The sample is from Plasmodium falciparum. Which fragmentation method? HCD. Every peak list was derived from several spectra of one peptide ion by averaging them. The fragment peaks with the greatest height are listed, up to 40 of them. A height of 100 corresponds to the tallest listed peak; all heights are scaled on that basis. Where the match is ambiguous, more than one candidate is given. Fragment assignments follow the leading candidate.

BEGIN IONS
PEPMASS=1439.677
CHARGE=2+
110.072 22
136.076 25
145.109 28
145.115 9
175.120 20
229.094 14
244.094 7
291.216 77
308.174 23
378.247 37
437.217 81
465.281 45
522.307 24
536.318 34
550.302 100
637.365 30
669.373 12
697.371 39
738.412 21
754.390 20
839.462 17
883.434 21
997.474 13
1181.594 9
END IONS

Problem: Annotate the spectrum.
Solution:
y1 +K(+144.10): 291.216
y2 +S: 378.247
y3 +S: 465.281
y4 +A: 536.318
y5 +T: 637.365
y6 +T: 738.412
y7 +T: 839.462
y10 +NNN: 1181.594
b1 +(+144.10)-Y: 308.174
b2 +E: 437.217
b3 +L: 550.302
b4 +F: 697.371
b5 +G: 754.390
b6 +E: 883.434
b7 +N: 997.474
a3: 522.307
a4: 669.373
NN internal: 229.094
EN internal: 244.094
Y immonium: 136.076
cleaved tag: 145.109

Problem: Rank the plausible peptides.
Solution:
1. (+144.10)-YELFGENEEAEELNNNTTTASSK(+144.10) (99%)

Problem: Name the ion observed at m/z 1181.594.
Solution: m/z 1181.594 is assigned as y10, that is, the last 10 residues (NNNTTTASSK), charge 1+.

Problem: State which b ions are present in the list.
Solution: b1, b2, b3, b4, b5, b6 and b7.

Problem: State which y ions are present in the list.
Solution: y1, y2, y3, y4, y5, y6, y7 and y10.